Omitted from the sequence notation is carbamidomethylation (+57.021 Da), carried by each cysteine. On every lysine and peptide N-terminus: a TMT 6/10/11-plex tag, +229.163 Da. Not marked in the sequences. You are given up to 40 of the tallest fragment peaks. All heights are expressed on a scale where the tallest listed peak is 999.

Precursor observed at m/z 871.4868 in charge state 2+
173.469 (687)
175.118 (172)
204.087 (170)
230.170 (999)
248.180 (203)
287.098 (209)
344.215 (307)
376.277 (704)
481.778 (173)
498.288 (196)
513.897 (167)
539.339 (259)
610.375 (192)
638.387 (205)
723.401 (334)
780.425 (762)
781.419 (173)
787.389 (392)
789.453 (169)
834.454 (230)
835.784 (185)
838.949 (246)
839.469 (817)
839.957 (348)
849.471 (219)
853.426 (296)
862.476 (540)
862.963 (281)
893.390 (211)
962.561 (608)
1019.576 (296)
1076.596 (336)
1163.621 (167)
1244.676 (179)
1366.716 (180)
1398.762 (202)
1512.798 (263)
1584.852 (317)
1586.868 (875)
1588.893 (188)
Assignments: y1 at 376.28, y2 at 539.34, y3 at 610.38, y7 at 962.56, y7 2+ at 481.78, y8 at 1019.58, y9 at 1076.60, y11 at 1244.68, y13 at 1398.76, b2 at 344.22, b4 at 498.29, b7 at 723.40, b8 at 780.43, b14 at 1366.72, precursor-H2O 2+ at 862.48, precursor-NH3 2+ at 862.96, whole tag at 230.17
Rank 1: GGPGPAGGPPGTAYK
Confidence: 0.99
Alternatives: none
Calculated mass: 1740.9565 Da
Matched intensity: 49%
Bond coverage: 8 of 14
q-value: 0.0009
Protein: Intraflagellar transport protein 74 (IFT74, Q6RCE1)
Residues: 65-79
Protein's organism: Chlamydomonas reinhardtii
Neutral mass: 1740.959 Da
Order taken from the database: G1-G2, P3-G4, P5-A6, P9-T12

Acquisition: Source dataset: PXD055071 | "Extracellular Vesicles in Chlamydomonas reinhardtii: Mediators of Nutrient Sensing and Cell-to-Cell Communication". organism=Chlamydomonas reinhardtii. Sample details: material: extracellular vesicles from culture medium. Enzyme used for proteolysis: trypsin. Fragmentation: HCD; instrument: Orbitrap Fusion.